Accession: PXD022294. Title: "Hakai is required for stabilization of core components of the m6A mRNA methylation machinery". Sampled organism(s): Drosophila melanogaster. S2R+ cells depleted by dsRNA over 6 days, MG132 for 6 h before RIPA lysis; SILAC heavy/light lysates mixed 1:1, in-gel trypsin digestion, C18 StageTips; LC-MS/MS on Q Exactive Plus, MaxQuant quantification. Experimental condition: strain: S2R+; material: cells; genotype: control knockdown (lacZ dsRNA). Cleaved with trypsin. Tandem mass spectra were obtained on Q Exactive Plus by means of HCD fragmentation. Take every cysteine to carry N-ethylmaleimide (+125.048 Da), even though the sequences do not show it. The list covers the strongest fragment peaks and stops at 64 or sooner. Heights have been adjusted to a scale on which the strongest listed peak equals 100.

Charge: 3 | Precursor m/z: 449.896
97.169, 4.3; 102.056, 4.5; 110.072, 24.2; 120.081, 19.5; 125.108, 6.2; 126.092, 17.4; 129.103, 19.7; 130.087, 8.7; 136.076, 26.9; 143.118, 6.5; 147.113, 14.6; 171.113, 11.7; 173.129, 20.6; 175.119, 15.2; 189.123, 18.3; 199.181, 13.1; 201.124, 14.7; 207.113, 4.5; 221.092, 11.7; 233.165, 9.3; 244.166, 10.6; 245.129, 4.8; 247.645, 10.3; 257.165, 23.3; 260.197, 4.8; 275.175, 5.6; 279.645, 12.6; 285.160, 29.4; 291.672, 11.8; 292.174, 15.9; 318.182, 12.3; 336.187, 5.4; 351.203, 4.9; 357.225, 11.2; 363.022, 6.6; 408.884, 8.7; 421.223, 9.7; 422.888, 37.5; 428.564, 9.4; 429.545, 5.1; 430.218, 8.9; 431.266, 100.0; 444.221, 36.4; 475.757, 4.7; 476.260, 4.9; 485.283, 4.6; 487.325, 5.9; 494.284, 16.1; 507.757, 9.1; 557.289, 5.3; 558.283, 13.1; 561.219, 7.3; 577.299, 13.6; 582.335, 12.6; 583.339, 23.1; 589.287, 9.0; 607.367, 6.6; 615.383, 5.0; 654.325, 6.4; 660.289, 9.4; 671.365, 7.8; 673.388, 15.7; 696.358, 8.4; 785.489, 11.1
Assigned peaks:
| m/z | ion |
|---|---|
| 444.221 | p-NH3 3+ |
| 136.076 | Y immonium |
| 110.072 | H immonium |
| 494.284 | y4-CH4SO |
| 175.119 | y1 |
| 558.283 | y4 |
| 279.645 | y4 2+ |
| 171.113 | b1 |
| 357.225 | y3-CH4SO |
| 247.645 | y4-CH4SO 2+ |
| 421.223 | y3 |
| 660.289 | b5-NH3 |
| 428.564 | p-CH4SO 3+ |
| 507.757 | y8 2+ |
| 589.287 | y9 2+ |
| 671.365 | y5 |
| 561.219 | b4-NH3 |
| 607.367 | y5-CH4SO |
| 143.118 | a1 |
| 336.187 | y5 2+ |
| 557.289 | y9-CH4SO 2+ |
| 476.260 | y8-CH4SO 2+ isotope |
| 475.757 | y8-CH4SO 2+ |
| 102.056 | E immonium |
Interpretation: (ac)-KYDEVLHM(ox)VR, good, 85%; alternatively something unlisted, speculative, 15%
PTMs: acetylation on the N-terminus and oxidation on M8
Elemental formula: C59H94N16O18S
Cleavages seen: 6 of 9
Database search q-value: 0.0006
Protein match: Coatomer subunit alpha (alphaCOP, O77285)
Measured neutral mass: 1346.666 Da